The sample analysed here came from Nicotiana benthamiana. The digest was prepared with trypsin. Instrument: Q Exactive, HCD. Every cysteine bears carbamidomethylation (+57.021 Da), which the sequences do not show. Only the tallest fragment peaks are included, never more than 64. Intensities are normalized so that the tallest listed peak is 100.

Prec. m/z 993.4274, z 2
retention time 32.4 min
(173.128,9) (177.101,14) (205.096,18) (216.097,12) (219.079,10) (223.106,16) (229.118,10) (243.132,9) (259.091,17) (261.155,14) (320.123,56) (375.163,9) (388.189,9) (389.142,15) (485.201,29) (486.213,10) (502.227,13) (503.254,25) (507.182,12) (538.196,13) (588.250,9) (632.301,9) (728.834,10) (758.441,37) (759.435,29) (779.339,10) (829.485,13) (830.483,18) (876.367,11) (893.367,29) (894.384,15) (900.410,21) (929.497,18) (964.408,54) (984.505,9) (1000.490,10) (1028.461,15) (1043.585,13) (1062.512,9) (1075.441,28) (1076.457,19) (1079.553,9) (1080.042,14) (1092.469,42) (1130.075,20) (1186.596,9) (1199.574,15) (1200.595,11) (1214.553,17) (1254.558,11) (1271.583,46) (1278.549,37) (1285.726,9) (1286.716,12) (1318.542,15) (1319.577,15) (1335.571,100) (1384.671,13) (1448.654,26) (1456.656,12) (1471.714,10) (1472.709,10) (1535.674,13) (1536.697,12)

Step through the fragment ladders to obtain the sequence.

At charge 2+, a precursor m/z of 993.4274 gives a neutral mass of 1984.840 Da.

The y series goes from the C-terminus, and its starting value is water plus a proton (19.018):
y2 261.155: +242.137 = a gap consistent with E + L/I, or K + N
y4 503.254: +242.099 = a gap consistent with N + Q
y5 632.301: +129.047 = E
y6 779.339: +147.038 = M(+15.99)
y7 893.367: +114.028 = N
y8 964.408: +71.041 = A
y9 1092.469: +128.061 = Q
y10 1278.549: +186.080 = W
y11 1335.571: +57.022 = G
y12 1448.654: +113.083 = L/I
y13 1535.674: +87.020 = S
Spacing between the final y ion and MH+: 450.17 = residues left unassigned

Start at 1.007 (a proton) and follow the b series from the N-terminus:
b2 205.096: +204.089 = a gap consistent with F + G
b3 320.123: +115.027 = D
b5 538.196: +218.073 = a gap consistent with A + M(+15.99), or M + S
b? 894.384: +356.188 = residues left unassigned

Given the precursor mass, the b ion at 320.123 and the y ion at 1535.674 break bonds that are 131.06 apart: M

Combined: [204.089 Da]DMSLGWQANM[Oxidation]E[242.099 Da][242.137 Da]. These steps give only the mass of each gap. Mass does not tell L from I, so L stands for either.

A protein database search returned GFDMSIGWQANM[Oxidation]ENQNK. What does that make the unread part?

204.089: GF, 204.090 by calculation
242.099: NQ, 242.102 by calculation
242.137: NK, 242.138 by calculation
The peptide's calculated mass is 1984.841 Da.

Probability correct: 0.99
Annotated peaks:
* 261.155 = y2
* 503.254 = y4
* 632.301 = y5
* 779.339 = y6
* 893.367 = y7
* 964.408 = y8
* 1092.469 = y9
* 1278.549 = y10
* 1335.571 = y11
* 1448.654 = y12
* 1535.674 = y13
* 205.096 = b2
* 320.123 = b3
* 538.196 = b5
* 894.384 = b8
* 900.410 = y8-CH4SO
* 1075.441 = y9-NH3
* 1214.553 = y10-CH4SO
* 1318.542 = y11-NH3
* 876.367 = b8-H2O
* 1076.457 = b10-NH3
* 177.101 = a2
* 219.079 = internal-MS